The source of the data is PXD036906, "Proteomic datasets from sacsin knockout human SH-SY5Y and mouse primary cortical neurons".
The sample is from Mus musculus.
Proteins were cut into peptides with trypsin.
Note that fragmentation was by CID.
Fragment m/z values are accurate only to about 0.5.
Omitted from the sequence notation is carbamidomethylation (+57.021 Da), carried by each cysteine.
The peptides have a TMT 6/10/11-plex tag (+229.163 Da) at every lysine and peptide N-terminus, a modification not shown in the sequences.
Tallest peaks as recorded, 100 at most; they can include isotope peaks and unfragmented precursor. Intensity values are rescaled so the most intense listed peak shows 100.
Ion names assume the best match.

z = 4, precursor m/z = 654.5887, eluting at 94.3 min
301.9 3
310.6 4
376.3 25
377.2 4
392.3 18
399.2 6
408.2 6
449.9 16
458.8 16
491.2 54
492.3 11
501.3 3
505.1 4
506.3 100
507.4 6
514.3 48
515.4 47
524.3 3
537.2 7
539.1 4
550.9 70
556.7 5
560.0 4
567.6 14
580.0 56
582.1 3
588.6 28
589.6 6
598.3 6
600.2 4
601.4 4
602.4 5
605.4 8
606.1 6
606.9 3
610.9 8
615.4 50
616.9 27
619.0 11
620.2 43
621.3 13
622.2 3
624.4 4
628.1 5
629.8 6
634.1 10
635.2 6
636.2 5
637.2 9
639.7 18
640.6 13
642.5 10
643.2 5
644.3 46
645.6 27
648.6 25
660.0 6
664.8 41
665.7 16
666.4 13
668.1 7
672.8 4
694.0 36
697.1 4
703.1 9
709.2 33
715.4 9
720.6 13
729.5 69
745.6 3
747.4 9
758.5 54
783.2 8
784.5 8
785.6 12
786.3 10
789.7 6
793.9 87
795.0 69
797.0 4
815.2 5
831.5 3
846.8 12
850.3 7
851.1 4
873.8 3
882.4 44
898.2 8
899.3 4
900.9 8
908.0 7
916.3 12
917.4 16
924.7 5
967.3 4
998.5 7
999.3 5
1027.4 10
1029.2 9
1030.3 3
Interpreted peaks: y11++ 793.9 | b10++ 550.9 | b13++ 729.5 | y7++ 580.0 | y2 491.2 | y10++ 758.5 | b11++ 615.4 | y6++ 514.3 | y8++ 644.3 | y3 620.2 | b12++ 664.8 | y9++ 694.0 | y1 376.3 | y4++ 392.3 | b16++ 917.4 | y3 iso1 621.3 | b8 916.3 | y2 iso1 492.3 | y6 1027.4 | b4 600.2 | y1 iso1 377.2 | a3 501.3
Putative peptide: LEGAGSATIAEVEMPFYEDK, almost certain, 99%
Modifications: only the fixed ones
Precursor mass error: +0.6 ppm
Backbone bonds with an ion: 12 of 19
Source protein: Microtubule-associated protein 2 (Map2, P20357)
Position in protein: 545-564
Residues the ladder does not order: L1-A4, G5-T8, P15-F16